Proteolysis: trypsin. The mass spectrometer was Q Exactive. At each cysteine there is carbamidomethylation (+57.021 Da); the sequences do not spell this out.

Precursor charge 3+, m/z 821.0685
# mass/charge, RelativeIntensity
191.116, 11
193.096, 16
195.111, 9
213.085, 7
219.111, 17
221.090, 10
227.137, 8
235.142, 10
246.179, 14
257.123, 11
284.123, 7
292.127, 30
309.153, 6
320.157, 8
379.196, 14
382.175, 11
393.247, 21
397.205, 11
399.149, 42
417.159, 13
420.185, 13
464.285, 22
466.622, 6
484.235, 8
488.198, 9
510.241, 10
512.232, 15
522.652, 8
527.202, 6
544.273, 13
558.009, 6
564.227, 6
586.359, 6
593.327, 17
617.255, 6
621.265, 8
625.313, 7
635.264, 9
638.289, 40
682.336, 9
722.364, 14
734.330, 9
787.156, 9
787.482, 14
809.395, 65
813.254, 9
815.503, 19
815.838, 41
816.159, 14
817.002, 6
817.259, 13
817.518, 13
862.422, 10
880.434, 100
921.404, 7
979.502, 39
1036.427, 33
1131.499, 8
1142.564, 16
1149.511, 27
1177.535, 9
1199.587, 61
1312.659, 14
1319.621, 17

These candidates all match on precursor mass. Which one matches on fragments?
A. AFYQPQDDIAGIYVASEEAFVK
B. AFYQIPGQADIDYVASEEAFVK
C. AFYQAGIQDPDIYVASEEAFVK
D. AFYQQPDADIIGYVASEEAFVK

Answer: D
b and y ions matched: 15 for A, 13 for B, 14 for C and 18 for D.

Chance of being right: 99%
Annotated peaks: 191.116 = a2, 193.096 = int GY-CO, 213.085 = int PD, 219.111 = b2, 221.090 = int GY, 246.179 = y2, 257.123 = int QQ, 284.123 = int PDA, 292.127 = int YQ, 320.157 = int GYV, 382.175 = b3, 393.247 = y3, 399.149 = int PDAD, 417.159 = int ASEE, 420.185 = int YQQ, 464.285 = y4, 512.232 = int PDADI, 593.327 = y5, 621.265 = b5-NH3, 625.313 = int PDADII, 638.289 = b5, 722.364 = y6, 809.395 = y7, 862.422 = y8-H2O, 880.434 = y8, 921.404 = b8, 979.502 = y9, 1036.427 = b9, 1131.499 = b10-H2O, 1142.564 = y10, 1149.511 = b10, 1199.587 = y11, 1312.659 = y12, 1319.621 = b12